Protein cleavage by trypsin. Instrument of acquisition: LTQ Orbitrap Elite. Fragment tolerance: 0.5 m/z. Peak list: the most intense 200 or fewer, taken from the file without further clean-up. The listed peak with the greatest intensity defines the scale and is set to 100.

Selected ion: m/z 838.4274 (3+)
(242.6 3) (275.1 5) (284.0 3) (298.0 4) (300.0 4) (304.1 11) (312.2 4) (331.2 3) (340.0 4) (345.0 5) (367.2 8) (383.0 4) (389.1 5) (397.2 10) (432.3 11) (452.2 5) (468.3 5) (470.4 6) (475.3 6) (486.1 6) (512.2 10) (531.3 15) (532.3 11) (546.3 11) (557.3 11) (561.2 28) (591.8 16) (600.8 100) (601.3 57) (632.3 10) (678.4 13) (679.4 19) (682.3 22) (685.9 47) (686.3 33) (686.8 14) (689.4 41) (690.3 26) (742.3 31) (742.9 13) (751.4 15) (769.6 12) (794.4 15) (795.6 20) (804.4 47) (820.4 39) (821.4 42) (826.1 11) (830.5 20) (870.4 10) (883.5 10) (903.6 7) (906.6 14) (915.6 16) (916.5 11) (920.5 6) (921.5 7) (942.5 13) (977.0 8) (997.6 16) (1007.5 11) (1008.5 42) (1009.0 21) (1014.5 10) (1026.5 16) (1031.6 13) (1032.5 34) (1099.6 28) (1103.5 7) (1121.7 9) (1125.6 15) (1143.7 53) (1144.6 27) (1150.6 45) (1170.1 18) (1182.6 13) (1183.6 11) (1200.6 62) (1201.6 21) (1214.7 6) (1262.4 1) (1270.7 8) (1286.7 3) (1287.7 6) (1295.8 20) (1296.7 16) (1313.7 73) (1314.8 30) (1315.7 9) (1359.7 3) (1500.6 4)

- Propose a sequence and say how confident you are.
  TLPSVWQAFIGLPAEVDGAEQER
ID confidence: 0.99

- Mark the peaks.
  304.1: y2
312.2: b3
432.3: y3
452.2: y8 2+
470.4: a5
561.2: y4
591.8: b11-H2O 2+ or y11-H2O 2+
600.8: y11 2+ or b11 2+
632.3: y5
685.9: y13 2+
689.4: y6
742.3: y14 2+
794.4: b7-H2O
804.4: y7
883.5: b8
903.6: y8
906.6: y17-H2O 2+
915.6: y17 2+
977.0: b19 2+
1008.5: y18 2+
1014.5: y9-H2O
1032.5: y9
1103.5: y10
1125.6: b10-H2O
1143.7: b10
1144.6: b10 13C
1150.6: y21 2+
1170.1: b22 2+
1200.6: y11
1201.6: y11 13C
1313.7: b12 or y12

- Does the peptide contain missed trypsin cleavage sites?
  No site was missed.

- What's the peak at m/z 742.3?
  The ion y14 2+ accounts for m/z 742.3: the last 14 residues (IGLPAEVDGAEQER), charge 2+.

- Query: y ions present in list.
  y2, y3, y4, y5, y6, y7, y8, y9, y10, y11, y13, y14, y17, y18 and y21.

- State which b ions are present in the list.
  b3, b8, b10, b19 and b22.